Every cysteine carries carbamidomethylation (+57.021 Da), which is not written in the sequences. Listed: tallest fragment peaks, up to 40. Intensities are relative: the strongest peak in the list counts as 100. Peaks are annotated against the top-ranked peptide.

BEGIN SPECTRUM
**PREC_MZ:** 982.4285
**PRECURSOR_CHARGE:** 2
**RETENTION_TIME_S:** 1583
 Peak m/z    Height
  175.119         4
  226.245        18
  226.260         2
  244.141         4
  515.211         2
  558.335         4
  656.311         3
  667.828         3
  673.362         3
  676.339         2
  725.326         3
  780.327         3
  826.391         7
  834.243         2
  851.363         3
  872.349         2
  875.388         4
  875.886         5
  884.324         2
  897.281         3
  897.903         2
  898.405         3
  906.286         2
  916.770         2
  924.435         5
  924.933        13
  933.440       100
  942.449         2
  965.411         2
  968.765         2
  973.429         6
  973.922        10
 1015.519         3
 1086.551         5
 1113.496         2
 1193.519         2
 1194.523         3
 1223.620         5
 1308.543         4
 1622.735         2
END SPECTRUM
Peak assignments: 175.119: y1; 244.141: y2-98; 515.211: b5; 558.335: y5-98; 656.311: y5; 673.362: y6-98; 676.339: y12-98^2; 725.326: y12^2; 780.327: b7; 826.391: y15-98^2; 851.363: b8; 875.388: y15^2; 875.886: y15^2+i; 933.440: prec-98^2; 965.411: b9; 973.429: prec-18^2; 973.922: prec-17^2; 1015.519: y9-98; 1086.551: y10-98; 1113.496: y9; 1193.519: b11; 1194.523: b11+i; 1223.620: y11-98; 1308.543: b12; 1622.735: b15
Peptide call: VDNADQHANLDDSVKS[+79.9663]R
ID confidence: high, 95%
Modifications: phosphorylation on S16; Molecular formula: C75H123N26O34P; Calculated mass: 1962.8433 Da; Precursor error: -0.4 ppm; Bond coverage: 9 of 16; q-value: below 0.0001; Stretches of unproven order: V1-D2, N3-D5, Q6-H7, L10-D11, S13-K15

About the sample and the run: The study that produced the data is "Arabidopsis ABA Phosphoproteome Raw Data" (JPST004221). Sample organism: Arabidopsis thaliana. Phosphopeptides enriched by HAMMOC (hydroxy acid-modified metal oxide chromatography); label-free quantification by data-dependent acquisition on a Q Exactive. Sample conditions: strain: Col-0; genotype: wild type; material: root; treatment: abscisic acid (ABA); dose: 50 µM; time: 0 min; extract: phosphopeptide enrichment (HAMMOC). Digestion of the proteins employed trypsin. Instrument: Q Exactive, HCD.